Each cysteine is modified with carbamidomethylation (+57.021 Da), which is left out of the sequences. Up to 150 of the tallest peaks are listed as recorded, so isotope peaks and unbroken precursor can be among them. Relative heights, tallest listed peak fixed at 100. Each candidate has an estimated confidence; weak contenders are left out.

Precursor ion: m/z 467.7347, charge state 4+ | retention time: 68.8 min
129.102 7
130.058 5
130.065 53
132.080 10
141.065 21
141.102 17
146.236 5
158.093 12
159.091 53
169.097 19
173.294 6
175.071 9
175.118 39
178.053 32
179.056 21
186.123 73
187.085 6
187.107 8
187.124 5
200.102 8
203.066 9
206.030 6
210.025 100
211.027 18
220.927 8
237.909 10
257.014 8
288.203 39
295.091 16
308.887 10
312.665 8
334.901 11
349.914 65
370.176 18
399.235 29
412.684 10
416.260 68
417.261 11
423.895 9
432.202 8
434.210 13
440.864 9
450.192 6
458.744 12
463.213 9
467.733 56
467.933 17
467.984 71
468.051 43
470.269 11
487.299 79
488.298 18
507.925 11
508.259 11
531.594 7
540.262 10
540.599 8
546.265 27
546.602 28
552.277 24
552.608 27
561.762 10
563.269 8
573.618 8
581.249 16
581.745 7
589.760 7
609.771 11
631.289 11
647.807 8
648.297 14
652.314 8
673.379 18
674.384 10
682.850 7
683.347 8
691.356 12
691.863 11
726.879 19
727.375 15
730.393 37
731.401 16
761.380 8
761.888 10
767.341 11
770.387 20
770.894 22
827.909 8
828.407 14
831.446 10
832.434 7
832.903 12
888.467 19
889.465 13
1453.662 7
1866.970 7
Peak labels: 175.118 = y1; 288.203 = y2; 416.260 = y3; 487.299 = y4; 673.379 = y5; 730.393 = y6; 831.446 = y7; 888.467 = y8; 691.356 = y12++; 726.879 = y13++; 770.387 = y14++; 827.909 = y15++; 552.277 = y15+++; 158.093 = y1-NH3; 399.235 = y3-NH3; 470.269 = y4-NH3; 682.850 = y12-NH3++; 761.380 = y14-H2O++; 761.888 = y14-NH3++; 589.760 = b12-NH3++; 186.123 = a2; 467.733 = prec++++; 175.071 = int. DS-CO; 200.102 = int. AQ; 203.066 = int. DS; 159.091 = immonium W; 417.261 = y3 M+1; 467.984 = prec++++ M+1; 488.298 = y4 M+1; 552.608 = y15+++ M+1; 674.384 = y5 M+1; 683.347 = y12-NH3++ M+1; 691.863 = y12++ M+1; 727.375 = y13++ M+1; 731.401 = y6 M+1; 770.894 = y14++ M+1; 828.407 = y15++ M+1; 889.465 = y8 M+1
Assignment: NVDSAAREHGTGWAQLR, probability 0.99
Modified residues: none | Formula: C78H122N28O26 | Share of listed intensity explained: 51% | Backbone bonds with an ion: 12 of 16 | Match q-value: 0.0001

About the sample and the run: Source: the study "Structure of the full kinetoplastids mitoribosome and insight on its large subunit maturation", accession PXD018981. Organisms in this study: Leishmania tarentolae and Trypanosoma cruzi cruzi. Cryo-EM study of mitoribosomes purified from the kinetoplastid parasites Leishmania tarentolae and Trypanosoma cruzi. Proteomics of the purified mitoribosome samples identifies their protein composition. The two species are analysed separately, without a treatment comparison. Digestion of the proteins employed trypsin. Data were collected on Q Exactive.